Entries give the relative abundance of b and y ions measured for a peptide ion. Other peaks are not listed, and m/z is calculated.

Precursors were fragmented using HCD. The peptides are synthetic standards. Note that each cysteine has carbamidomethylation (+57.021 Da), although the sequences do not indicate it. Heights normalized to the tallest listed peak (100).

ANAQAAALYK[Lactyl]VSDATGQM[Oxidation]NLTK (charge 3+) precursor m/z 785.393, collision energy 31
147.113 41 y1
186.087 100 b2
248.160 59 y2
257.124 57 b3
311.665 1 y5²⁺
361.245 8 y3
375.694 1 y6²⁺
385.183 29 b4
404.205 7 y7²⁺
454.729 8 y8²⁺
456.220 40 b5
475.287 25 y4
527.257 55 b6
537.783 9 b10²⁺
547.761 2 y10²⁺
591.277 1 y11²⁺
598.294 34 b7
622.323 23 y5
640.811 3 y12²⁺
711.378 32 b8
723.865 2 b14²⁺
740.869 1 y13²⁺
750.381 13 y6
774.389 4 b15²⁺
807.403 79 y7
822.401 5 y14²⁺
874.442 41 b9
908.451 77 y8
914.461 6 y16²⁺
940.446 3 b18²⁺
979.488 26 y9
1074.558 17 b10
1094.515 35 y10
1173.626 6 b11
1181.547 90 y11
1280.615 37 y12
1375.685 1 b13
1480.731 7 y13
1547.770 1 b15
1643.795 1 y14
1756.879 1 y15

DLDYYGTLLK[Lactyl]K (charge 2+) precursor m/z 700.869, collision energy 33
147.113 25 y1
229.118 79 b2
344.145 100 b3
347.229 81 y2
460.313 34 y3
507.209 9 b4
573.397 17 y4
674.445 12 y5
731.466 82 y6
894.529 69 y7
1057.593 27 y8
1172.620 37 y9
1285.704 2 y10

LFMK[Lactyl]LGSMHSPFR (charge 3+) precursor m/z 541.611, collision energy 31
175.119 84 y1
253.640 2 y4²⁺
261.160 75 b2
322.169 26 y5²⁺
387.689 3 y6²⁺
392.200 4 b3
419.240 69 y3
425.231 12 b7²⁺
431.205 7 y7²⁺
459.716 31 y8²⁺
506.272 73 y4
516.258 70 y9²⁺
592.316 9 b4
616.316 88 y10²⁺
643.331 40 y5
681.836 88 y11²⁺
705.400 1 b5
755.371 28 y12²⁺
774.372 14 y6
849.454 1 b7
861.404 13 y7
918.425 100 y8
1031.509 82 y9
1231.625 13 y10

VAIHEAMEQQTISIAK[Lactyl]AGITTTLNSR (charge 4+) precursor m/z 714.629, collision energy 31
171.113 19 b2
175.119 51 y1
376.194 18 y3
396.714 7 y7²⁺
441.213 12 b8²⁺
489.278 13 y4
505.242 41 b9²⁺
550.298 17 b5
569.271 21 b10²⁺
590.326 40 y5
619.795 7 b11²⁺
621.336 7 b6
676.337 5 b12²⁺
691.373 50 y6
709.404 11 y13²⁺
752.376 48 b7
769.406 8 y21³⁺
776.395 11 b14²⁺
792.421 100 y7
809.462 3 y15²⁺
811.914 6 b15²⁺
812.420 11 y22³⁺
827.440 3 b23³⁺
881.419 36 b8
919.480 3 y25³⁺
962.527 56 y9
1009.477 6 b9
1033.564 31 y10
1052.566 37 y19²⁺
1233.680 12 y11
1240.657 1 b23²⁺
1438.699 1 b13

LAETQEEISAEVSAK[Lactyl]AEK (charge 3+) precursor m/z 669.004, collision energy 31
147.113 100 y1
185.128 32 b2
276.155 21 y2
309.676 8 y5²⁺
314.171 17 b3
347.193 27 y3
353.193 5 y6²⁺
402.727 19 y7²⁺
415.219 27 b4
547.309 27 y4
618.346 40 y5
672.320 22 b6
705.378 67 y6
801.362 59 b7
804.446 34 y7
914.447 18 b8
933.489 14 y8
946.460 6 y17²⁺
1001.479 4 b9
1091.558 18 y10
1462.727 1 y13

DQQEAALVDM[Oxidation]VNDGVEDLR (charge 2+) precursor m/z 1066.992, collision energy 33
175.119 20 y1
244.093 28 b2
288.203 100 y2
372.151 24 b3
403.230 9 y3
501.194 20 b4
532.273 11 y4
572.231 15 b5
643.268 24 b6
688.362 67 y6
756.352 9 b7
803.389 16 y7
917.432 23 y8
970.448 12 b9
1016.501 12 y9
1163.536 10 y10
1216.551 6 b11
1278.563 29 y11
1377.631 24 y12
1490.716 15 y13
1561.753 9 y14
1632.790 7 y15

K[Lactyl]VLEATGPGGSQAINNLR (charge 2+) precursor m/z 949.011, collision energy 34
175.119 19 y1
288.203 6 y2
300.192 58 b2
402.246 7 y3
413.276 26 b3
516.289 17 y4
542.318 9 b4
563.802 9 y11²⁺
592.313 6 y12²⁺
613.356 5 b5
629.373 12 y5
700.410 8 y6
805.413 4 b16²⁺
828.469 6 y7
915.501 9 y8
972.522 12 y9
1029.544 8 y10
1126.596 80 y11
1183.618 100 y12
1284.666 66 y13
1355.703 46 y14
1484.745 32 y15
1597.829 23 y16

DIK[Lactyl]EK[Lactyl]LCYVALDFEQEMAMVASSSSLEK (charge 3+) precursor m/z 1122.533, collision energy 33
147.113 26 y1
229.118 15 b2
276.155 25 y2
429.234 19 b3
476.271 33 y4
558.277 12 b4
563.304 24 y5
650.336 34 y6
737.368 100 y7
758.393 13 b5
808.405 86 y8
1469.182 15 y25²⁺

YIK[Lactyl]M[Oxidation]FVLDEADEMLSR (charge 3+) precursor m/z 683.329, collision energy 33
175.119 30 y1
262.151 30 y2
277.155 4 b2
312.657 17 b4²⁺
375.235 29 y3
435.725 7 b6²⁺
477.271 43 b3
506.276 51 y4
549.781 2 b8²⁺
624.306 42 b4
635.318 48 y5
750.345 100 y6
771.375 55 b5
821.382 79 y7
870.443 34 b6
950.425 47 y8
983.527 4 b7
1065.452 80 y9
1098.554 5 b8
1178.536 47 y10

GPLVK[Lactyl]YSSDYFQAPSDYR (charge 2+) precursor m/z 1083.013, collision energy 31
155.081 67 b2
175.119 83 y1
268.166 62 b3
338.182 51 y2
367.234 30 b4
540.241 13 y4
567.350 21 b5
637.294 100 y5
708.331 79 y6
730.413 17 b6
799.842 5 y13²⁺
817.445 2 b7
836.390 16 y7
983.458 16 y8
1019.504 2 b9
1146.521 27 y9
1261.548 9 y10
1329.636 1 b11
1348.580 22 y11
1435.612 18 y12
1457.695 2 b12
1528.732 1 b13
1598.676 34 y13
1798.792 26 y14

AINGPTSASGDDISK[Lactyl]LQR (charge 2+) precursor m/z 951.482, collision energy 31
175.119 25 y1
185.128 25 b2
299.171 8 b3
303.178 24 y2
356.193 10 b4
416.262 25 y3
453.246 1 b5
554.293 7 b6
616.378 14 y4
641.325 3 b7
703.410 45 y5
712.362 5 b8
773.889 34 y14²⁺
802.400 10 y15²⁺
816.494 32 y6
856.416 1 b10
859.421 9 y16²⁺
864.426 2 b17²⁺
931.521 25 y7
971.443 1 b11
1046.548 13 y8
1103.569 63 y9
1190.601 100 y10
1199.554 4 b13
1261.638 54 y11
1348.670 34 y12
1449.718 9 y13
1546.771 20 y14
1603.792 10 y15
1717.835 4 y16